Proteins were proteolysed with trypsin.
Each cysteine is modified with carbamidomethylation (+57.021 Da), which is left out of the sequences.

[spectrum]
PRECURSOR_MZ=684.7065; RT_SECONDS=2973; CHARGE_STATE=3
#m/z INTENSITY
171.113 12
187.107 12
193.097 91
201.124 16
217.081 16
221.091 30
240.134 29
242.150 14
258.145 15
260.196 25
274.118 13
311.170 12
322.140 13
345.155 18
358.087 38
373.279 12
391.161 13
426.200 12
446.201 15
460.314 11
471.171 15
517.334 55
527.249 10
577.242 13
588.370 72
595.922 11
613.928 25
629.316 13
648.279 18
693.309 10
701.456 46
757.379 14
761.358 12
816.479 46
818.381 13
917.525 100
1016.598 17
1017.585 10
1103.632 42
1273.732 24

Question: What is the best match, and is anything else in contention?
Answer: GYTSWAIGLSVTDLAGSILK
Confidence in the match: 99%
Other contenders: n/a

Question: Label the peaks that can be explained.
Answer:
917.525 y9
193.097 a2
588.370 y6
517.334 y5
816.479 y8
701.456 y7
1103.632 y11
221.091 b2
240.134 int(GLS-H2O)
260.196 y2
1273.732 y13
345.155 int(SWA)
648.279 b6-H2O
1016.598 y10
217.081 int(TD)
201.124 int(LS)
446.201 int(TSWA)
258.145 int(GLS)
242.150 int(AIG)
391.161 b4-H2O
322.140 b3
577.242 b5-H2O
274.118 int(SW)
818.381 b8-H2O
171.113 int(IG)
187.107 int(SV)
761.358 b7-H2O
373.279 y3
460.314 y4

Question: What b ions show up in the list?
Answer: b2 and b3.

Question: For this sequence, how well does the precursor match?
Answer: Calculated m/z: 684.7052; error: +1.8 ppm.